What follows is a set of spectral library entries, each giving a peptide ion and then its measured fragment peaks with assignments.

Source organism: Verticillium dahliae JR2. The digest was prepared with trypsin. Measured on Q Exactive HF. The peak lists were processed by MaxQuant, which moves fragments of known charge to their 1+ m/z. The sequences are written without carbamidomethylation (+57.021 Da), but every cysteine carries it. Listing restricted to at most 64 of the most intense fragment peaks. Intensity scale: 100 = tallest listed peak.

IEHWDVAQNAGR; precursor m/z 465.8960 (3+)
99.8282 <3>  101.0711 <15>(Imm-Q)  110.0717 <28>(Imm-H)  116.0704 <17>  120.0808 <5>
129.1021 <11>  130.0868 <5>  136.0758 <17>  143.0819 <4>  157.1334 <4>
158.0925 <25>(y1-NH3)  159.0919 <6>(Imm-W)  161.0922 <5>  172.1064 <4>(int AQ-CO)  173.1340 <6>
175.1197 <32>(y1)  186.0871 <7>(int NA)  189.0865 <6>  198.0870 <5>  200.1025 <4>(int AQ)
207.1152 <3>  215.1139 <5>(y2-NH3)  223.0738 <6>  226.0814 <5>  232.1401 <24>(y2)
243.1075 <4>(int QN)  249.0973 <4>(int EH-H2O)  267.1085 <12>(int EH)  286.1499 <4>(y3-NH3)  302.1092 <5>
303.1776 <41>(y3)  324.1458 <12>(int HW)  341.1509 <15>(b5++)  376.6866 <4>  378.7217 <4>
380.1918 <36>(b3)  382.1841 <5>  383.1693 <4>  400.1922 <21>(y4-NH3)  401.1826 <4>(int WDV)
417.2194 <100>(y4)  439.1719 <28>(int HWD)  469.7736 <3>  487.2603 <4>  510.2440 <4>
511.2260 <5>  527.2703 <5>  528.2516 <62>(y5-NH3)  538.2435 <6>(b9-H2O++)  545.2787 <58>(y5)
550.2030 <12>  556.2480 <7>  568.2133 <14>(int EHWD)  581.2779 <4>  599.2904 <5>(y6-NH3)
600.3368 <4>  616.3203 <29>(y6)  667.2821 <6>  681.2987 <84>(b5)  738.3237 <4>
752.3602 <12>  780.3678 <45>(b6)  851.4008 <15>(b7)  1354.6926 <7>
How sure: near certain

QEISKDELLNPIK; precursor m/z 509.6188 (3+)
120.0809 <6>  129.0658 <7>  129.1024 <63>(y1-H2O)  130.0869 <27>(y1-NH3)  143.1181 <31>
147.1129 <47>(y1)  167.0813 <9>  171.1121 <6>  175.1193 <7>  183.1491 <30>(int PI-CO)
195.0760 <21>  197.1285 <9>  198.1231 <8>(int SK-H2O)  201.1232 <25>(int IS)  211.1437 <16>(int PI)
212.1027 <17>(int NP)  213.0871 <17>  215.1391 <12>  216.1338 <19>(int SK)  227.1023 <4>
228.1337 <16>(int LN)  230.1140 <7>(a2)  240.0975 <22>(b2-H2O)  241.0815 <9>(b2-NH3)  245.0757 <6>(int DE)
258.1070 <7>(b2)  260.1964 <16>(y2)  285.1545 <7>(b5-NH3++)  308.1584 <6>  325.1876 <8>(int LNP)
331.1604 <7>(int SKD)  342.1704 <7>(b6-H2O++)  353.1794 <7>(b3-H2O)  357.2495 <100>(y3)  358.1594 <5>(int DEL)
406.6906 <5>(b7-H2O++)  441.2085 <5>  442.1945 <6>  449.7340 <4>  454.2697 <8>(y4-NH3)
466.2397 <7>  471.2945 <41>(y4)  505.7829 <6>  555.2726 <5>  568.2913 <8>
573.2895 <5>  577.2930 <6>(b10-NH3++)  578.8312 <14>(y10++)  584.3773 <55>(y5)  622.3329 <8>
635.3766 <5>(y11++)  643.3665 <7>  673.4066 <5>  684.3237 <21>(b6-NH3)  686.3583 <5>
697.4586 <18>(y6)  735.4167 <5>  790.3722 <8>  813.3612 <36>(b7-NH3)  826.5035 <8>(y7)
926.4424 <13>(b8-NH3)  941.5393 <33>(y8)  942.5229 <6>  1156.6483 <5>(y10)
How sure: near certain

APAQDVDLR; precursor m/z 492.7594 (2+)
70.0660 <34>(Imm-P)  72.0815 <23>(Imm-V)  84.0452 <9>(Imm-Q-NH3)  84.0815 <9>  86.0974 <19>(Imm-L/I)
91.0547 <3>  95.2078 <3>  101.0716 <11>(Imm-Q)  102.0557 <3>  110.0715 <8>
111.0764 <2>  119.0493 <3>  129.1026 <25>  130.0867 <5>  136.0760 <100>
141.0668 <4>  141.1025 <38>(a2)  147.1126 <17>  169.0980 <31>(b2)  170.0991 <3>(b2 13C)
173.1284 <14>  175.1190 <14>(y1)  183.0767 <3>  198.0878 <10>  199.0714 <3>
200.6185 <2>  218.1502 <4>  222.3843 <3>  222.4056 <4>  225.1330 <2>
227.0656 <4>  230.0767 <3>  235.1444 <54>  240.1348 <3>(b3)  263.1381 <8>
269.1609 <9>  287.1718 <11>  288.2038 <75>(y2)  297.1553 <9>(int PAQ)  315.1659 <5>
341.1083 <3>  341.1922 <6>  358.1361 <14>  365.2191 <5>  376.6699 <2>
403.2298 <3>(y3)  412.1819 <3>(int PAQD)  414.2703 <11>  448.7291 <4>(y8-NH3++)  454.2780 <8>
476.2513 <3>  483.2223 <9>(b5)  501.3000 <18>  572.3423 <17>  617.3271 <20>(y5)
626.2719 <4>  671.4101 <26>  705.3177 <4>  722.3472 <29>  745.3873 <21>(y6)
816.4210 <39>(y7)  821.4117 <5>  827.5025 <2>  913.4734 <33>(y8)
How sure: near certain